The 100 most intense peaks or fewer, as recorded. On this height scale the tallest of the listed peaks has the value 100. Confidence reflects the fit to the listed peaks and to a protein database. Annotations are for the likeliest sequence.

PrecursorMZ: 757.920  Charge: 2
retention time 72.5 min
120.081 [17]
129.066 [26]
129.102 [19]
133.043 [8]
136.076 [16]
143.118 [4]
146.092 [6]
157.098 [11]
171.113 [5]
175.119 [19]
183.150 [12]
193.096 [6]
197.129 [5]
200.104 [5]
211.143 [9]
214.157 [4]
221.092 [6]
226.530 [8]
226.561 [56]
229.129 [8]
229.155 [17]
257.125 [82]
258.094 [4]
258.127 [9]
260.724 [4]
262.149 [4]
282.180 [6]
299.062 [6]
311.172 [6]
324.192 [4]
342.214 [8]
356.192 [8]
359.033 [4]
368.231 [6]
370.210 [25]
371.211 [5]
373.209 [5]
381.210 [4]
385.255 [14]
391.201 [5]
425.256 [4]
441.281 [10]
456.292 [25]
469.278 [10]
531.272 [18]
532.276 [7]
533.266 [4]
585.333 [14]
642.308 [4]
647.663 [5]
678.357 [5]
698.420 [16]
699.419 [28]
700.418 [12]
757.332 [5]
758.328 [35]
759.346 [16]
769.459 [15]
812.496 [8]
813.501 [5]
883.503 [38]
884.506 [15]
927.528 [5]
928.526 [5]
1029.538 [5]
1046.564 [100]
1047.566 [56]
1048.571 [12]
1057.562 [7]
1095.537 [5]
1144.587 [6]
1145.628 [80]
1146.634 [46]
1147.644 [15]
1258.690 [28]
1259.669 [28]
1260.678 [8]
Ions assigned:
  175.119 y1
  385.255 y3
  456.292 y4
  585.333 y5
  698.420 y6
  769.459 y7
  883.503 y8
  1046.564 y9
  1145.628 y10
  129.066 b2
  257.125 b3
  370.210 b4
  469.278 b5
  368.231 y3-NH3
  1029.538 y9-NH3
  229.129 a3
  342.214 a4
  441.281 a5
  183.150 int(PI-CO)
  200.104 int(AQ)
  211.143 int(PI)
  282.180 int(API)
  136.076 immonium Y
  258.127 b3 M+1
  371.211 b4 M+1
  884.506 y8 M+1
  1047.566 y9 M+1
  1048.571 y9 M+2
  1146.634 y10 M+1
  1147.644 y10 M+2
Top candidate: GAQIVYNALEAPIR (99%)
PTMs: none; Intensity explained: 60%; Protein: Chaperonin GroEL (groL, A0ABX5QTC8); Protein's organism: Fervidobacterium changbaicum

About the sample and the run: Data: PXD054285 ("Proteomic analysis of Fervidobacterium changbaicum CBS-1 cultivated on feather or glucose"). Sample origin: Fervidobacterium changbaicum. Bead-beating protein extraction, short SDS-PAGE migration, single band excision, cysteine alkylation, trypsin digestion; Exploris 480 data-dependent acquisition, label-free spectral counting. Sample conditions: strain: CBS-1; genome: CP026721. The protease here was trypsin. The peptides were measured on Orbitrap Exploris 480.